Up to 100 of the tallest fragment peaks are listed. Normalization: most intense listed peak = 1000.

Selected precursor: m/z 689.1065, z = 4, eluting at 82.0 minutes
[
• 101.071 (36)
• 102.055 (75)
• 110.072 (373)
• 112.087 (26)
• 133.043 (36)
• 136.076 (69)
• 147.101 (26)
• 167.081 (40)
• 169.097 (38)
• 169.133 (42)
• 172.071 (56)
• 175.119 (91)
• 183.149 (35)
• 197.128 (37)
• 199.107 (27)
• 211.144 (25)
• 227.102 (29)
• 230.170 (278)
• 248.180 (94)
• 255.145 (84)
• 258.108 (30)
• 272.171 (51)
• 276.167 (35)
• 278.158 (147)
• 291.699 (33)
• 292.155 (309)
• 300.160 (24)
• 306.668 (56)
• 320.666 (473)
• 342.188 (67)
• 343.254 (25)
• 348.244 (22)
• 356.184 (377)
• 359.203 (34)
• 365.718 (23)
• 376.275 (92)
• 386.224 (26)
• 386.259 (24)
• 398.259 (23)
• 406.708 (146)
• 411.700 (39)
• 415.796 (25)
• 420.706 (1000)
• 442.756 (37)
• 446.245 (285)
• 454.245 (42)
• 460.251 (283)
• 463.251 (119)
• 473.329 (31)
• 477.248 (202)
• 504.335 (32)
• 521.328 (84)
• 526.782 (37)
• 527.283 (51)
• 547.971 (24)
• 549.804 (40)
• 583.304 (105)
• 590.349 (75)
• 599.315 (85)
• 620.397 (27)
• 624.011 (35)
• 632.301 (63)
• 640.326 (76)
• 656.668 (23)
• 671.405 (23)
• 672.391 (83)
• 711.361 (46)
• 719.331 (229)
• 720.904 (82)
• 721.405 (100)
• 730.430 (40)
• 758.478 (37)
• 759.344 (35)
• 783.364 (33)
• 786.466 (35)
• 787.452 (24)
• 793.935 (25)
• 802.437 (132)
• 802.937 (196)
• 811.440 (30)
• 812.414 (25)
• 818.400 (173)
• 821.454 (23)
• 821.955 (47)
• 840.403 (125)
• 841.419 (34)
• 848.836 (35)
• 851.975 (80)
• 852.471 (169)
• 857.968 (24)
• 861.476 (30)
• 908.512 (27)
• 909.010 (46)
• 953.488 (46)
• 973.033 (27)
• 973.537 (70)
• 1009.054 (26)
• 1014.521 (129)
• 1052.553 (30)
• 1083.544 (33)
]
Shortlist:
- [TMT6plex]-TDHGAEIVYK[TMT6plex]S[Phospho]PVVSGDTSPR: 0.99
PTMs: a TMT 6/10/11-plex tag on the N-terminus, a TMT 6/10/11-plex tag on K10 and phosphorylation on S11
Chemical formula: C111[13C]8H192N29[15N]2O41P
Cleavages seen: 15 of 20
Order not shown by the fragments: T1-D2, Y9-S11, P12-V13, G16-D17
Assigned peaks: 102.055 (imm. E); 110.072 (imm. H); 112.087 (imm. R-NH3); 136.076 (imm. Y); 169.133 (internal PV-CO); 175.119 (y1); 197.128 (internal PV); 230.170 (whole tag); 255.145 (y2-NH3); 258.108 (internal GAE); 272.171 (y2); 292.155 (b3 2+); 320.666 (b4 2+); 356.184 (b5 2+); 359.203 (y3); 411.700 (b6-H2O 2+); 420.706 (b6 2+); 446.245 (b2); 460.251 (y4); 477.248 (b7 2+); 521.328 (internal YK[TMT6plex]); 526.782 (b8 2+); 583.304 (b3); 620.397 (internal VYK[TMT6plex]); 632.301 (y6); 640.326 (b4); 711.361 (b5); 719.331 (y7); 720.904 (y12-H3PO4 2+); 721.405 (y12-H3PO4 2+ iso1); 802.437 (y13-H3PO4 2+); 802.937 (y13-H3PO4 2+ iso1); 812.414 (a6); 818.400 (y8); 821.454 (b11-H3PO4 2+); 840.403 (b6); 851.975 (y14-H3PO4 2+); 908.512 (y15-H3PO4 2+); 909.010 (y15-H3PO4 2+ iso1); 953.488 (b7); 973.033 (y16-H3PO4 2+); 1014.521 (y10); 1052.553 (b8); 1083.544 (y11-H3PO4)

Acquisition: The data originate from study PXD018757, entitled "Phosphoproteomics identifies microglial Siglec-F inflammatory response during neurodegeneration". This sample is of Mus musculus origin. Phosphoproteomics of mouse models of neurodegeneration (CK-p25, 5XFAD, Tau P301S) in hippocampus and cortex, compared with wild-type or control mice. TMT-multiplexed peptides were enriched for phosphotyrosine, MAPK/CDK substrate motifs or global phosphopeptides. Experimental condition: method: TMT labelled, phosphopeptide enrichment, LC-MS/MS. Digestion protease: trypsin. The fragmentation method was HCD.